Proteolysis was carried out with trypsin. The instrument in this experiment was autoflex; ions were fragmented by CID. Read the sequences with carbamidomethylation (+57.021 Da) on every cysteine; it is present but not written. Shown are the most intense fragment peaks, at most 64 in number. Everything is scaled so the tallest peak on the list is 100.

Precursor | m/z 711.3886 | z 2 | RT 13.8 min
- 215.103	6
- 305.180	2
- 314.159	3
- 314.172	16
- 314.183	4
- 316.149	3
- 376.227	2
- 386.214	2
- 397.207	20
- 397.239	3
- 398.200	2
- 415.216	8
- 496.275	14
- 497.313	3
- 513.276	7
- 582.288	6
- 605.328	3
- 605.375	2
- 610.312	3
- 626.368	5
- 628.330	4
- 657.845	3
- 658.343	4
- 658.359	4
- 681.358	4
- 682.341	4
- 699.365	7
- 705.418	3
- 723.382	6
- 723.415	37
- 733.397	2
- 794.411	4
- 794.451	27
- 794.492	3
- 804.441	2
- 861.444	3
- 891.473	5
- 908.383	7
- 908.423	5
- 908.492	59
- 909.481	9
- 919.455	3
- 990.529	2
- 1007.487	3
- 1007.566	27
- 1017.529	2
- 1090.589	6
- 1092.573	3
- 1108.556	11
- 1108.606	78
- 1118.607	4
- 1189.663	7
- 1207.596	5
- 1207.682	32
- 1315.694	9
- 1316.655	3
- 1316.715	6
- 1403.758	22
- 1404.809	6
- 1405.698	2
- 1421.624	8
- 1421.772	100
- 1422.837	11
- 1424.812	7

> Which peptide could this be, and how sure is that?
DVVTVNAPLHAGTK, firm, 99%

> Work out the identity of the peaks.
215.103,b_2
305.180,y_3
314.172,b_3
397.207,b_4-H2O
415.216,b_4
496.275,b_5-H2O
513.276,y_5
610.312,b_6-H2O
626.368,y_6
628.330,b_6
681.358,b_7-H2O
682.341,b_7-NH3
699.365,b_7
705.418,y_7-H2O
723.415,y_7
794.451,y_8
891.473,y_9-NH3
908.492,y_9
990.529,y_10-NH3
1007.566,y_10
1090.589,y_11-H2O
1108.606,y_11
1189.663,y_12-H2O
1207.682,y_12
1421.772,precursor

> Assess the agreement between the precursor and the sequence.
Error -3.4 ppm vs. calculated m/z 711.3910.